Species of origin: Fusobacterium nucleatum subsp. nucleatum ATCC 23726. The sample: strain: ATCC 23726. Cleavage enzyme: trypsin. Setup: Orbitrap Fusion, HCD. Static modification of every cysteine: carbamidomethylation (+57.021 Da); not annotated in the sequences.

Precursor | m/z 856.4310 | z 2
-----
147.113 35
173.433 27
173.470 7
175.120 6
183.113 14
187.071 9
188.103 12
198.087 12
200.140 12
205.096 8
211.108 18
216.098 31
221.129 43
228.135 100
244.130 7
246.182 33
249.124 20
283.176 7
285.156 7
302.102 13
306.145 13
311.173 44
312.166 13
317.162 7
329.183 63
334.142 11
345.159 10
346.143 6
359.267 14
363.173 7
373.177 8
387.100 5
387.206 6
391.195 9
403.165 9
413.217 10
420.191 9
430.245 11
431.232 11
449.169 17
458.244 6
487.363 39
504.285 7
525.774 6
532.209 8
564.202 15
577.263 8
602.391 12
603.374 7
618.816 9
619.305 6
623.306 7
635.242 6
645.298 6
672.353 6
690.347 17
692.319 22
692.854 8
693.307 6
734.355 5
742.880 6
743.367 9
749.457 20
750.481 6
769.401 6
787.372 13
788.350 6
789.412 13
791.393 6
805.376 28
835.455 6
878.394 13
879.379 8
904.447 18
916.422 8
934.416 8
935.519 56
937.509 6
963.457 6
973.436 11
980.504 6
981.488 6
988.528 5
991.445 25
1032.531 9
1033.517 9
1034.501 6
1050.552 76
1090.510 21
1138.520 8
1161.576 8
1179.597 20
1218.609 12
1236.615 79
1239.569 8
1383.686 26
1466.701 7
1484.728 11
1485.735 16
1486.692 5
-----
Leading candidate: INTFGEN(deam)GEFDKIVK [99%]
Calculated mass: 1710.8465 Da; Matched intensity: 63%; Backbone bonds with an ion: 12 of 14; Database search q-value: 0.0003; Protein match: Tetratricopeptide repeat protein (HMPREF0397_0107, D5RA72); Species: Fusobacterium nucleatum; Measured neutral mass: 1710.847 Da; Residues whose order the peaks leave open: I1-N2, G8-E9
Peaks accounted for: 147.113 y1, 187.071 internal-GE, 188.103 internal-NT-CO, 198.087 internal-NT-H2O, 200.140 a2, 205.096 internal-FG, 211.108 b2-NH3, 216.098 internal-NT, 221.129 internal-TF-CO, 228.135 b2, 244.130 internal-DK, 246.182 y2, 249.124 internal-TF, 302.102 internal-GEN(deam), 306.145 internal-TFG, 311.173 b3-H2O, 329.183 b3, 334.142 internal-FGE, 359.267 y3, 420.191 internal-NTFG, 449.169 internal-FGEN(deam), 458.244 b4-H2O, 487.363 y4, 504.285 internal-FDKI, 525.774 y9^2+, 602.391 y5, 618.816 y11^2+, 645.298 b6-NH3, 734.355 y13-NH3^2+, 742.880 y13^2+, 749.457 y6, 935.519 y8, 1032.531 y9-H2O, 1033.517 y9-NH3, 1050.552 y9, 1161.576 y10-H2O, 1179.597 y10, 1218.609 y11-H2O, 1236.615 y11, 1383.686 y12, 1466.701 b13, 1484.728 y13, 1485.735 y13 M+1